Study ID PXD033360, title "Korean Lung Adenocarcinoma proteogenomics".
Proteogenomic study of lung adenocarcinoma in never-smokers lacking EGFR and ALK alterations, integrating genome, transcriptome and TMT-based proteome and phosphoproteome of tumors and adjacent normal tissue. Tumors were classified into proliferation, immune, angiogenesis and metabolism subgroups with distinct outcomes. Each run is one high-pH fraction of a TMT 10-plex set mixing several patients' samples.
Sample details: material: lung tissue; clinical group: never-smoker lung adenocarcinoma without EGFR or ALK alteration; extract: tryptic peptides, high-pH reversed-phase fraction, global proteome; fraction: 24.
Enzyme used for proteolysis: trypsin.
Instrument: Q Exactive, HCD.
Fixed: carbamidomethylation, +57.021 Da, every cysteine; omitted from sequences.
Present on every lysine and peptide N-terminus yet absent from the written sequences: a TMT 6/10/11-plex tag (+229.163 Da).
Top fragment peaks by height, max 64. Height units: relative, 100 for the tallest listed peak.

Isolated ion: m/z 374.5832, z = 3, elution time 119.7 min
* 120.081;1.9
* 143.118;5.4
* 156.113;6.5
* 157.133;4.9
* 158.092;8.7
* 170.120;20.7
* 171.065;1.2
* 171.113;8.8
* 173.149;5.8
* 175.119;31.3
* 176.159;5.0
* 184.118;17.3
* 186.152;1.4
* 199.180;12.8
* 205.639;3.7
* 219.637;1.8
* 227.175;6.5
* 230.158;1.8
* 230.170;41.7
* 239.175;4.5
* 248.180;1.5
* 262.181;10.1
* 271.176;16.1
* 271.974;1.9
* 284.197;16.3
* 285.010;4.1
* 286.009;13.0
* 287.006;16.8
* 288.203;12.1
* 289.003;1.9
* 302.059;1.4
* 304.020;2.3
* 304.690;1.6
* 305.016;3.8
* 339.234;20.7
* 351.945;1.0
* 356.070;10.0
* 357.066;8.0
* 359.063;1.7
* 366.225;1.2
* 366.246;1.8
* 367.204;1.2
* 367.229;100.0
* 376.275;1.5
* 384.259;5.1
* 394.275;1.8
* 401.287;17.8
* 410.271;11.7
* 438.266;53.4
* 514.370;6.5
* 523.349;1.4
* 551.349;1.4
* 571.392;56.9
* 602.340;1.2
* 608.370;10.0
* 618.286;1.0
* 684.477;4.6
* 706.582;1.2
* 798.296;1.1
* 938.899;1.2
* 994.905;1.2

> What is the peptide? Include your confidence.
HAIGLLIR - 0.99

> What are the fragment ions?
b1 367.23, y5 571.39, b2 438.27, cleaved tag 230.17, y1 175.12, a1 339.23, y3 401.29, b1^2 184.12, int(IGL) 284.20, y2-17 271.18, int(LL-28) 199.18, y2 288.20, a2 410.27, b4 608.37, int(IG) 171.11, y1-17 158.09, y4 514.37, int(LL) 227.18, int(IG-28) 143.12, y3-17 384.26, y6 684.48, b2^2 219.64, b4^2 304.69, b3 551.35

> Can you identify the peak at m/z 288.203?
m/z: 288.203 | Ion: y2 | Description: the last 2 residues (IR), charge 1+

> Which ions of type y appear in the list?
y1, y2, y3, y4, y5 and y6.

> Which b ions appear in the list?
b1, b2, b3 and b4.